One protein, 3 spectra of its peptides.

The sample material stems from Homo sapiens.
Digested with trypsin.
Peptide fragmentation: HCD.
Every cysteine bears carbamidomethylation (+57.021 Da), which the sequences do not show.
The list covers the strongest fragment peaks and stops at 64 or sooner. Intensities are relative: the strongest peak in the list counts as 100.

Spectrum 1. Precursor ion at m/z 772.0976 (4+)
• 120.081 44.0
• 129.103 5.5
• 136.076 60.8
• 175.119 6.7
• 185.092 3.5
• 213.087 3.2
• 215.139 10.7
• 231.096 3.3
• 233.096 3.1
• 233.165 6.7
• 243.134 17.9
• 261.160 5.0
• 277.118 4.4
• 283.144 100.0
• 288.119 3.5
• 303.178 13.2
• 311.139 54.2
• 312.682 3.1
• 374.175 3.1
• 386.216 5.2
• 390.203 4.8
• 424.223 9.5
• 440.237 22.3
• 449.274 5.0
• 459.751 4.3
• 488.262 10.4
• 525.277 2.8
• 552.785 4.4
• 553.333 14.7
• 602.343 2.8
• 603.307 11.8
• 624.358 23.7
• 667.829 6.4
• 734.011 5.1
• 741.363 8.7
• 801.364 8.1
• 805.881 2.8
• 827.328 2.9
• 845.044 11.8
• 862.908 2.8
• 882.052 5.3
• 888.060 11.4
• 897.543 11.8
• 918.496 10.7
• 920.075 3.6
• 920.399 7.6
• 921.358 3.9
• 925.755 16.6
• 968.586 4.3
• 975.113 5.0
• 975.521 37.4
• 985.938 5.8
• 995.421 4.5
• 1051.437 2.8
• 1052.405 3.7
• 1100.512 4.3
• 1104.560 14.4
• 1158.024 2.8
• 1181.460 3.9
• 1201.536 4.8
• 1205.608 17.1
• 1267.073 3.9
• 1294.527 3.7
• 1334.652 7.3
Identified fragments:
- y1 +R, 175.119
- y2 +Q, 303.178
- y3 +H, 440.237
- y5 +AL, 624.358
- y5^2, 312.682
- y6^2 +F, 386.216
- y7 +F, 918.496
- y7^2, 459.751
- y8 +G, 975.521
- y8^2, 488.262
- y9 +E, 1104.560
- y9^2, 552.785
- y10 +T, 1205.608
- y10^2, 603.307
- y11 +E, 1334.652
- y11^2, 667.829
- y12^2 +F, 741.363
- y13^2 +E, 805.881
- y14^2 +N, 862.908
- y16^2 +DM, 985.938
- y18^2 +TK, 1100.512
- y18^3, 734.011
- y19^2 +D, 1158.024
- y20^2 +S, 1201.536
- y20^3, 801.364
- y21^3 +M, 845.044
- y22^3 +E, 888.060
- y23^3 +L, 925.755
- b2 +YF, 311.139
- b3 +L, 424.223
- a2, 283.144
- int(ET-H2O), 213.087
- int(LE-CO), 215.139
- int(ET), 231.096
- int(FL-CO), 233.165
- int(LE), 243.134
- int(FL), 261.160
- int(EF), 277.118
- int(TEG), 288.119
- int(LEM), 374.175
- int(FLE), 390.203
- F immonium, 120.081
- Y immonium, 136.076
Call: YFLEMSDTKDMNEFETEGFFALHQR
Reliability: confident
Other contenders: none close

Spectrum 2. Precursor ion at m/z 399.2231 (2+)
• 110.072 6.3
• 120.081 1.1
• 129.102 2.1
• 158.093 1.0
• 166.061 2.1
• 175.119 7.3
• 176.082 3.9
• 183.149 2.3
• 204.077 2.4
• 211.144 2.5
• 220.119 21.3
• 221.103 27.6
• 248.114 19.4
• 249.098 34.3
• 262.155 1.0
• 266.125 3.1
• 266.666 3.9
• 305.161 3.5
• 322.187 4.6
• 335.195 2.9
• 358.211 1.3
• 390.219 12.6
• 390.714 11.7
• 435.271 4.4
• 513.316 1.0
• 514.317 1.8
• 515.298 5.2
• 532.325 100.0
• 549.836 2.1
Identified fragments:
- y1 +R, 175.119
- y2 +F, 322.187
- y3 +L, 435.271
- y4 +P, 532.325
- y4^2, 266.666
- y5^2 +H, 335.195
- b2 +QH, 266.125
- y1-NH3, 158.093
- y2-NH3, 305.161
- y4-H2O, 514.317
- y4-NH3, 515.298
- b2-H2O, 248.114
- b2-NH3, 249.098
- precursor-H2O^2, 390.219
- precursor-NH3^2, 390.714
- int(PL-CO), 183.149
- int(PL), 211.144
- int(PLF), 358.211
- H immonium, 110.072
- F immonium, 120.081
Call: QHPLFR
Reliability: confident
Other contenders: none close

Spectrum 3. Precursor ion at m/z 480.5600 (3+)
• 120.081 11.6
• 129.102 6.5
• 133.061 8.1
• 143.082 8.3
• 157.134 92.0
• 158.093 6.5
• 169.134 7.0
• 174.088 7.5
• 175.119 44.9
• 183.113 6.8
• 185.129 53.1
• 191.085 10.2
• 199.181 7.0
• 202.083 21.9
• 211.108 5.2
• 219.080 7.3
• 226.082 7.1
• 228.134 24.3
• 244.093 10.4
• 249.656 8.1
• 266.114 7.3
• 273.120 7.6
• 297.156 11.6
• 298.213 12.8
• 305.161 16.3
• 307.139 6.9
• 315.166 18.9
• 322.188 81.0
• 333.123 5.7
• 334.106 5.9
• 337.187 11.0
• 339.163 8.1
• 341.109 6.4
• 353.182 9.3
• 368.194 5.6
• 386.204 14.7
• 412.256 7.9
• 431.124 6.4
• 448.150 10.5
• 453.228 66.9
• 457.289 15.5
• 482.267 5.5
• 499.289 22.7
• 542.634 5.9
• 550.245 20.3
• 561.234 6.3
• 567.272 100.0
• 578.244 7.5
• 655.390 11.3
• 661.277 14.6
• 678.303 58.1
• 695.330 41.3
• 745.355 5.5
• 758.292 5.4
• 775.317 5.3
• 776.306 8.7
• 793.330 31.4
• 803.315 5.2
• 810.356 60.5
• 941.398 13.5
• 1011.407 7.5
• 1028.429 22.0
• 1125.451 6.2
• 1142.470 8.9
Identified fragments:
- y1 +R, 175.119
- y2 +F, 322.188
- y3 +M, 453.228
- y4 +N, 567.272
- y5 +Q, 695.330
- y6 +D, 810.356
- y7 +M, 941.398
- y8 +S, 1028.429
- y9 +N, 1142.470
- b2 +AL, 185.129
- b3 +I, 298.213
- b4 +N, 412.256
- b5 +S, 499.289
- b7 +MD, 745.355
- y1-NH3, 158.093
- y2-NH3, 305.161
- y4-NH3, 550.245
- y5-NH3, 678.303
- y6-NH3, 793.330
- y8-NH3, 1011.407
- y9-NH3, 1125.451
- a2, 157.134
- int(NS-CO), 174.088
- int(SM-CO), 191.085
- int(NS), 202.083
- int(SM), 219.080
- int(IN), 228.134
- int(DQ), 244.093
- int(INS-H2O), 297.156
- int(INS), 315.166
- int(NSM), 333.123
- int(SMD), 334.106
- int(NSMD), 448.150
- F immonium, 120.081
Call: ALINSMDQNMFR
Reliability: confident
Other contenders: none close

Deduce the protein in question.
Protein kinase C theta type (PRKCQ, Q04759).

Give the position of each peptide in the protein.
YFLEMSDTKDMNEFETEGFFALHQR (121-145), QHPLFR (630-635), ALINSMDQNMFR (681-692).

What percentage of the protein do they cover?
43 of 706 residues, which is 6%.